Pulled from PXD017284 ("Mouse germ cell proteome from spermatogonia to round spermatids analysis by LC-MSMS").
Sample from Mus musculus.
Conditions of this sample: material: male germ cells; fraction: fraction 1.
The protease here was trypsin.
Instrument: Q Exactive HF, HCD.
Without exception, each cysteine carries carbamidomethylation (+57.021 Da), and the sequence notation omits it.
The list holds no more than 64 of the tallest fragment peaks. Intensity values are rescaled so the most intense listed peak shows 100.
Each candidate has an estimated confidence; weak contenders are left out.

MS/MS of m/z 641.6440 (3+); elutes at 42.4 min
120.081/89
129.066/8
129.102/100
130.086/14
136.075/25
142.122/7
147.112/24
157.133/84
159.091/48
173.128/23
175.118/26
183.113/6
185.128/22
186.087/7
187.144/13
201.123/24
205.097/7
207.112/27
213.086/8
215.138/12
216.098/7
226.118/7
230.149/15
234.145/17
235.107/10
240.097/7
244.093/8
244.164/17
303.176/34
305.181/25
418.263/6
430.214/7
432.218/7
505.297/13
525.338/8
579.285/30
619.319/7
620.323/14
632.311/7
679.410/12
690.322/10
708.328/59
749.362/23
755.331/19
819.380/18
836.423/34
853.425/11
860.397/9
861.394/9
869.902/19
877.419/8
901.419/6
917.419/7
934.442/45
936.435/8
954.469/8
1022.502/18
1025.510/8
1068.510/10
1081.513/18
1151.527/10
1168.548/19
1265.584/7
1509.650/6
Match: AITKDENEWKEFEQR 99%
Modified residues: none
Elemental formula: C84H127N23O29
Precursor error: -3.6 ppm
Matched intensity: 49%
Bonds covered: 11 of 14
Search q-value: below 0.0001
Protein's organism: Mus musculus
Precursor neutral mass: 1921.910 Da
Order not fixed by the main ion series: A1-I2, D5-E6, N7-E8
Ion assignments:
| m/z | ion |
|---|---|
| 175.12 | y_1 |
| 303.18 | y_2 |
| 432.22 | y_3 |
| 579.29 | y_4 |
| 708.33 | y_5 |
| 836.42 | y_6 |
| 1022.50 | y_7 |
| 1265.58 | y_9 |
| 1509.65 | y_11 |
| 755.33 | y_11²⁺ |
| 819.38 | y_12²⁺ |
| 869.90 | y_13²⁺ |
| 185.13 | b_2 |
| 901.42 | b_8 |
| 690.32 | y_5-H2O |
| 861.39 | y_13-NH3²⁺ |
| 157.13 | a_2 |
| 187.14 | int(IT-CO) |
| 215.14 | int(IT) |
| 216.10 | int(EN-CO) |
| 230.15 | int(TK) |
| 244.09 | int(EN) |
| 120.08 | imm. F |
| 159.09 | imm. W |